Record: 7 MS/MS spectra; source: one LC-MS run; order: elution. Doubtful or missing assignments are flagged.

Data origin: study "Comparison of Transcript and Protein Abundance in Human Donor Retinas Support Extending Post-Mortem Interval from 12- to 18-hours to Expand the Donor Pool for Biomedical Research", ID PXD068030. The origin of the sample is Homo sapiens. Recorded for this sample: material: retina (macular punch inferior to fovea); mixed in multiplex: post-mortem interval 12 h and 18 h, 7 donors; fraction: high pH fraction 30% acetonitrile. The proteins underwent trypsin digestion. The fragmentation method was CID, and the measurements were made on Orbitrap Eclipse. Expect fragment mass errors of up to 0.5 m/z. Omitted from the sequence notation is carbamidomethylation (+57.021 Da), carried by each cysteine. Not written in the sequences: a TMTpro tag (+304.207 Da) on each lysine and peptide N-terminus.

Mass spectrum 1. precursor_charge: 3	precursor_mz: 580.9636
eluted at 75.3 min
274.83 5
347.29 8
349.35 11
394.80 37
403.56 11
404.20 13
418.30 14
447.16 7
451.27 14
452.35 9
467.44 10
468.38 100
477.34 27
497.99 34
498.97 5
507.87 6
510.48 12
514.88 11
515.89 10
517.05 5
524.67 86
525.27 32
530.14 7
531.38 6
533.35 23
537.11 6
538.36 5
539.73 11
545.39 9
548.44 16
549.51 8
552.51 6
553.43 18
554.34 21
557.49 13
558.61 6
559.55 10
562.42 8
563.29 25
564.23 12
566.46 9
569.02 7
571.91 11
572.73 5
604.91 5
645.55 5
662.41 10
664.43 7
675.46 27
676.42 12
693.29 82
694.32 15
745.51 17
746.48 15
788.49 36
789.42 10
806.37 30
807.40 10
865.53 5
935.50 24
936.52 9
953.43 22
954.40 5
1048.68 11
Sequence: LPCIFICENN[Deamidated]R
How sure: probable
Also possible: LPCIFICEN[Deamidated]NR [outside chance]
Same sequence; the site is what is uncertain.
Cleavages seen: 7 of 10 | From protein: Pyruvate dehydrogenase E1 component subunit alpha, somatic form, mitochondrial (PDHA1, P08559) | Position in protein: 216-226
Marked peaks, assuming the first:
347.29: y5 2+
394.80: b4 2+ or y6-H2O 2+
404.20: y3
418.30: b1
468.38: b5 2+
477.34: y7 2+
524.67: b6 2+ or y8-H2O 2+
533.35: y4
662.41: y10 2+
675.46: b3
676.42: b3 iso1
693.29: y5
694.32: y5 iso1
788.49: b4
789.42: b4 iso1
806.37: y6
807.40: y6 iso1
935.50: b5
936.52: b5 iso1
953.43: y7
954.40: y7 iso1
1048.68: b6

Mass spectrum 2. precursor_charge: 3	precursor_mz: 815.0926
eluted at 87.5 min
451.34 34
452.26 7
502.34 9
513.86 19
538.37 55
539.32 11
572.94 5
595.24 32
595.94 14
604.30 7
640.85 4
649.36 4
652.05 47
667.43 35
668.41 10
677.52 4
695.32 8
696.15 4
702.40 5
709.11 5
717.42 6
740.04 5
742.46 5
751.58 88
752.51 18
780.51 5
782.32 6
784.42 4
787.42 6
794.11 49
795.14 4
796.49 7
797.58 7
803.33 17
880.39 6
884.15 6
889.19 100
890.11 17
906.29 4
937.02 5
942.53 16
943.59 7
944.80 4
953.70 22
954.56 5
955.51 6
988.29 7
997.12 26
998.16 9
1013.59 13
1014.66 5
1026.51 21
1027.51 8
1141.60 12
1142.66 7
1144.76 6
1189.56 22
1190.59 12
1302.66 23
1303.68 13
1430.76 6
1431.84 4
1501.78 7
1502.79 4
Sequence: TYEDAAAYIQAQFESK
How sure: secure
Cleavages seen: 10 of 15 | From protein: Guanine nucleotide-binding protein G(o) subunit alpha (GNAO1, P09471) | Position in protein: 296-311
Marked peaks:
451.34: y1
452.26: y1 iso1
513.86: b7 2+
538.37: y2
539.32: y2 iso1
595.24: b8 2+
649.36: y3-H2O
652.05: b9 2+
667.43: y3
668.41: y3 iso1
742.46: b11-H2O 2+
751.58: b11 2+
780.51: y11 2+
796.49: y4-H2O
889.19: b13 2+
942.53: y5
943.59: y5 iso1
953.70: b14 2+
955.51: b6
997.12: b15 2+
1013.59: y6
1014.66: y6 iso1
1026.51: b7
1027.51: b7 iso1
1141.60: y7
1142.66: y7 iso1
1189.56: b8
1190.59: b8 iso1
1302.66: b9
1303.68: b9 iso1
1430.76: b10
1431.84: b10 iso1
1501.78: b11
1502.79: b11 iso1

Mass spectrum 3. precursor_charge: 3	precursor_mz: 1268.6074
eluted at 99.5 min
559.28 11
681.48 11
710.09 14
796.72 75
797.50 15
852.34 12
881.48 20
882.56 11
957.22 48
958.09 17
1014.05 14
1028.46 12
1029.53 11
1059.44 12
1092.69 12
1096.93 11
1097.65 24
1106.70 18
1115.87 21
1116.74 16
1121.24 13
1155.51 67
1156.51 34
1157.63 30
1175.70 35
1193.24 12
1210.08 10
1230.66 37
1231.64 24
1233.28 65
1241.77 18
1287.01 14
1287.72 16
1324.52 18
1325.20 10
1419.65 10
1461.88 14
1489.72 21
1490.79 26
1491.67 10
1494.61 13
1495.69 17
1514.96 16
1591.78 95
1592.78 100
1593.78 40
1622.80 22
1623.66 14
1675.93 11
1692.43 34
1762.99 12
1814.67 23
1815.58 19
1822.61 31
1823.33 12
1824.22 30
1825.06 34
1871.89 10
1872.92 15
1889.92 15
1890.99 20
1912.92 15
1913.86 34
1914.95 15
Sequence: DFNSIFSDMGAWTLPSHPPELPGPESETPGER as its M+2 isotope
How sure: favoured
Also possible: DFN[Deamidated]SIFSDMGAWTLPSHPPELPGPESETPGER as its M+1 isotope [outside chance]
The 1 Da shift has two readings: isotope or deamidation.
From protein: HCLS1-associated protein X-1 (HAX1, O00165) | Position in protein: 87-118
Marked peaks, assuming the first:
559.28: y5
681.48: b3 or b9 2+
710.09: y20 3+ or b10 2+
796.72: y15 2+
881.48: b5
882.56: b5 iso1
957.22: y18 2+
1028.46: b6 or b16-H2O 2+
1155.51: y11
1156.51: y11 iso1
1230.66: b8
1231.64: b8 iso1
1287.01: y24 2+
1324.52: b21 2+
1489.72: b11
1494.61: y14
1591.78: y15
1592.78: y15 iso1
1675.93: b12
1814.67: b31 2+
1871.89: b14-H2O
1872.92: b14-NH3
1889.92: b14
1890.99: b14 iso1
1912.92: y18

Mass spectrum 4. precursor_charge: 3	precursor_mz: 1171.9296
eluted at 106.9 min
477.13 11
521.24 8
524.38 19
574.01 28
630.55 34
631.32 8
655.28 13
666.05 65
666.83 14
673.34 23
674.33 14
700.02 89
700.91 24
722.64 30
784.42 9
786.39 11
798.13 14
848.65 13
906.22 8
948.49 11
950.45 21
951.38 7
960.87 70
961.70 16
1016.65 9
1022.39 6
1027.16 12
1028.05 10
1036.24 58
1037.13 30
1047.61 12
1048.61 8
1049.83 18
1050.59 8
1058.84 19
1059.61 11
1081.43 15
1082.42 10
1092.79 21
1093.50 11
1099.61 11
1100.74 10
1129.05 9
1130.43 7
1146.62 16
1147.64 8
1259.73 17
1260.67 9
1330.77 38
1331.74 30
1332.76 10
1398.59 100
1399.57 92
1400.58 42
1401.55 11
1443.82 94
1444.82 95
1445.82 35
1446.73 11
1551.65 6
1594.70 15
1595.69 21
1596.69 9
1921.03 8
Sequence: WIDTQVVLALPYDTPVPGYMNN[Deamidated]TVNTMR
How sure: uncertain
Also possible: WIDTQVVLALPYDTPVPGYMN[Deamidated]NTVNTMR [outside chance]; WIDTQVVLALPYDTPVPGYMNNTVN[Deamidated]TMR [outside chance]
Same sequence; the site is what is uncertain.
From protein: Glycogen phosphorylase, liver form (PYGL, P06737) | Position in protein: 216-243
Marked peaks, assuming the first:
521.24: y4
524.38: b6 2+
574.01: b7 2+
630.55: b8 2+
666.05: b9 2+
700.02: y12 2+
722.64: b10 2+
798.13: y14 2+
848.65: y15 2+
906.22: y16 2+
948.49: b5
950.45: y8
951.38: y8 iso1
960.87: b14 2+
1027.16: y18-H2O 2+
1036.24: y18 2+
1047.61: b6
1048.61: b6 iso1
1049.83: b16-H2O 2+
1058.84: b16 2+
1081.43: y9
1082.42: y9 iso1
1092.79: y19 2+
1146.62: b7
1147.64: b7 iso1
1259.73: b8
1260.67: b8 iso1
1330.77: b9
1331.74: b9 iso1
1398.59: y12
1399.57: y12 iso1
1443.82: b10
1444.82: b10 iso1
1594.70: y14

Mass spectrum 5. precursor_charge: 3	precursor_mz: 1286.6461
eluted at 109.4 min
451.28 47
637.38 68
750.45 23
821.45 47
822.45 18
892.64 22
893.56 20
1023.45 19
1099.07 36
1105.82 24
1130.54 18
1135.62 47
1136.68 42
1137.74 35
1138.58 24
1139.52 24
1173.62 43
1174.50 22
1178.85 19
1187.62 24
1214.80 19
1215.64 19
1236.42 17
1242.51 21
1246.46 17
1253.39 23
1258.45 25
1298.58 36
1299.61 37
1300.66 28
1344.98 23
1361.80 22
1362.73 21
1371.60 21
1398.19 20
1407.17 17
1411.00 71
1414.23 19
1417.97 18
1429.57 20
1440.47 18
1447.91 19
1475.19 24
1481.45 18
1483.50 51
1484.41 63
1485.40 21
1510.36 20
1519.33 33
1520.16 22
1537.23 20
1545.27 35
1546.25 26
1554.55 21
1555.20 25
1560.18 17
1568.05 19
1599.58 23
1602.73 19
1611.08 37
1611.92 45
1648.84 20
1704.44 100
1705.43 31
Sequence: DEVCLTLYGDGAAN[Deamidated]QGQIFEAYNMAALWK
How sure: outside chance
Also possible: DEVCLTLYGDGAANQGQIFEAYNMAALWK as its M+1 isotope [outside chance]; DEVCLTLYGDGAANQ[Deamidated]GQIFEAYNMAALWK [outside chance]; DEVCLTLYGDGAANQGQ[Deamidated]IFEAYNMAALWK [outside chance]
Marked peaks, assuming the first:
451.28: y1
637.38: y2
750.45: y3
821.45: y4
822.45: y4 iso1
892.64: y5 or b14 2+
1023.45: y6
1130.54: y17 2+
1135.62: b7
1136.68: b7 iso1
1298.58: b8
1300.66: y8
1371.60: y9
1483.50: b24 2+
1510.36: b25-H2O 2+
1519.33: b25 2+
1555.20: b26 2+
1611.08: b27 2+
1704.44: b28 2+

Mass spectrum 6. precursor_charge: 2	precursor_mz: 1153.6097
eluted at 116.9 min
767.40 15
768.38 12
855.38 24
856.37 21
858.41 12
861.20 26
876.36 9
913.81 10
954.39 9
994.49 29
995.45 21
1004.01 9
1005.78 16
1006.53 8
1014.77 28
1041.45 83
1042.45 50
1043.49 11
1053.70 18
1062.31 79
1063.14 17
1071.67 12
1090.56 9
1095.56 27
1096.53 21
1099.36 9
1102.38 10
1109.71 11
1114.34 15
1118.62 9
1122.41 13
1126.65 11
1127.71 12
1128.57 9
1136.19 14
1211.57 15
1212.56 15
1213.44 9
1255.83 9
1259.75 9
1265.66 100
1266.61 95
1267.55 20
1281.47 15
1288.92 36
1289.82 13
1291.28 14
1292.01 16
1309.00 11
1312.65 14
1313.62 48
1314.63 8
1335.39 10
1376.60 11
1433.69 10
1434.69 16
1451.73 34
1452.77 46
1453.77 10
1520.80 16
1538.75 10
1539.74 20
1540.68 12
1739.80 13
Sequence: IDYANLTGISVSSLSDSLF
How sure: probable
Cleavages seen: 7 of 18 | From protein: Unconventional myosin-Ic (MYO1C, O00159) | Position in protein: 959-977
Marked peaks:
767.40: b4
768.38: y7
855.38: y8
954.39: y9
994.49: b6
995.45: b6 iso1
1041.45: y10
1042.45: y10 iso1
1095.56: b7
1096.53: b7 iso1
1211.57: y12
1265.66: b9
1266.61: b9 iso1
1312.65: y13
1433.69: b11-H2O
1434.69: b11-NH3
1451.73: b11
1520.80: b12-H2O
1538.75: b12
1539.74: y15
1540.68: y15 iso1

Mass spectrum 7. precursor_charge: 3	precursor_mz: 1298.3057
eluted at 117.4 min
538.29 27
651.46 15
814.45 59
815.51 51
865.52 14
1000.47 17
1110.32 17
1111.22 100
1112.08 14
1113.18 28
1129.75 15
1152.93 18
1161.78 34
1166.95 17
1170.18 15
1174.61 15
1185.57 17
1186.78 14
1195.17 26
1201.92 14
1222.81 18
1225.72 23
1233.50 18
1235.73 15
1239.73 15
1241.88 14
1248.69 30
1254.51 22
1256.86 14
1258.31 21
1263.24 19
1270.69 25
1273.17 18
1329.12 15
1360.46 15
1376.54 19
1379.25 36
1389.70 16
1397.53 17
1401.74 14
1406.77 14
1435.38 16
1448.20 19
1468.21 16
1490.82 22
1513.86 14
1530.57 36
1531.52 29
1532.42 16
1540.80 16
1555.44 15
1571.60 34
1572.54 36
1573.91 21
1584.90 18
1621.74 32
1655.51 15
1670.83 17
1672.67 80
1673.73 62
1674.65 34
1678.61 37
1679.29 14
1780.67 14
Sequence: AMFESQSEDELTPFDMSIQ[Deamidated]CIQSVYISK
How sure: favoured
Also possible: AMFESQSEDELTPFDMSIQCIQ[Deamidated]SVYISK [outside chance]
Same sequence; the site is what is uncertain.
From protein: X-ray repair cross-complementing protein 6 (XRCC6, P12956) | Position in protein: 47-74
Marked peaks, assuming the first:
538.29: y2
651.46: y3
814.45: y4
1000.47: y6
1111.22: y16 2+
1161.78: y17 2+
1401.74: y9
1448.20: y22 2+
1490.82: b23 2+
1530.57: y10
1531.52: y10 iso1
1571.60: b11
1572.54: b11 iso1
1621.74: b25 2+
1672.67: b12
1673.73: b12 iso1
1678.61: b26 2+